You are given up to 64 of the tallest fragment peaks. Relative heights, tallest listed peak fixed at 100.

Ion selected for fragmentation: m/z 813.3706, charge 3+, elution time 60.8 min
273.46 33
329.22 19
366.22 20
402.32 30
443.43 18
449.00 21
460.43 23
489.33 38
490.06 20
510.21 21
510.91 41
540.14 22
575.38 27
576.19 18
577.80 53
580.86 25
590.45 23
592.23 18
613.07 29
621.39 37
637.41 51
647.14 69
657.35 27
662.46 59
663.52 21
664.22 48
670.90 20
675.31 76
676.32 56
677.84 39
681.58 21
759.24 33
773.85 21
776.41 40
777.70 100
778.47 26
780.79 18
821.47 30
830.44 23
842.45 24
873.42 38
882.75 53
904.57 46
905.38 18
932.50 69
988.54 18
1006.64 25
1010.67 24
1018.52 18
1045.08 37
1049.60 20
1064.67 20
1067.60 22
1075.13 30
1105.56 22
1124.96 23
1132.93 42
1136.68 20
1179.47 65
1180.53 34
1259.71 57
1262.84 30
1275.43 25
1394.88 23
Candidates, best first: {"RGM(ox)GAWPSWTLN(deam)C(cam)QNSDTLAR": "more likely than not, 75%", "RGM(ox)GAWPSWTLNC(cam)Q(deam)NSDTLAR": "less likely, 10%", "RGMGAW(ox)PSWTLN(deam)C(cam)QNSDTLAR": "less likely, 5%"}
Protein: Lysozyme like 4 (LYZL4, A0A8D1GZ77)
Precursor neutral mass: 2437.090 Da
Peak identities, assuming the first: 460.43 is y4; 489.33 is b5; 575.38 is y5; 590.45 is y10^2; 647.14 is y11^2; 657.35 is b6-H2O; 662.46 is y6; 663.52 is y6 isotope; 675.31 is b6; 776.41 is y7; 842.45 is b8-NH3; 882.75 is y15^2; 904.57 is y8; 905.38 is y8 isotope; 932.50 is b16^2; 1064.67 is y9; 1132.93 is b20^2; 1179.47 is y10; 1180.53 is y10 isotope; 1259.71 is b11

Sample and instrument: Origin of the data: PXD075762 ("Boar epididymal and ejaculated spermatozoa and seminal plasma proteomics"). The origin of the sample is Sus scrofa domesticus. The sample: strain: Pietrain; material: epididymal spermatozoa; health: mature fertile; fraction: gel band 18; extract: SDS extraction, SDS-PAGE in-gel tryptic digest. Digestion was done with trypsin. The instrument in this experiment was LTQ Orbitrap Velos; ions were fragmented by CID. Fragment masses are of low resolution, good to about 0.5 m/z.